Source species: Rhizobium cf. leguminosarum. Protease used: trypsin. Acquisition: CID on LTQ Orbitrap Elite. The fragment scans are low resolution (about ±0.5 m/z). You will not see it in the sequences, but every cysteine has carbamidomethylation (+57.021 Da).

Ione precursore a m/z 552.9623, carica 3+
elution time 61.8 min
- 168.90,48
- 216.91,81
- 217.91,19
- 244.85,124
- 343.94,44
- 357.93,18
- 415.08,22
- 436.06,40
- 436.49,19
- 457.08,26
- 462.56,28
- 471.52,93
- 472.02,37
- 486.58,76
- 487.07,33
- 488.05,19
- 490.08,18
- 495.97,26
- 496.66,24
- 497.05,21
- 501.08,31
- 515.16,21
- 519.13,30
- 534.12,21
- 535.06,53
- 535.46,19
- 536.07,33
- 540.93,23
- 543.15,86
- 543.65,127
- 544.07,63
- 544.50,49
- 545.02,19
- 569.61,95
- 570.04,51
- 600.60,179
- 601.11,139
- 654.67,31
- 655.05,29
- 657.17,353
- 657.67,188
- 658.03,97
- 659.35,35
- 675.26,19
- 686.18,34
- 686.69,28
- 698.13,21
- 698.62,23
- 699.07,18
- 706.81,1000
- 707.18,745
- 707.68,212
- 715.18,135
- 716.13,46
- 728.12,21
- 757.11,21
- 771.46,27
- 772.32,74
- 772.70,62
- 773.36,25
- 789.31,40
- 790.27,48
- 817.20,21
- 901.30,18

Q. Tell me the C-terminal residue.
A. Arginine (R)

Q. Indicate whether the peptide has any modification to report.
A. Negative.

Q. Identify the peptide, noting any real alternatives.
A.
1) LMVLDLTRPDAEQR: 99%

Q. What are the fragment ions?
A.
* 216.91 = y3(2+)
* 471.52 = b8(2+) or y12(3+)
* 543.65 = y9(2+)
* 600.60 = y10(2+)
* 657.17 = y11(2+)
* 706.81 = y12(2+)
* 715.18 = y6
* 716.13 = y6 isotope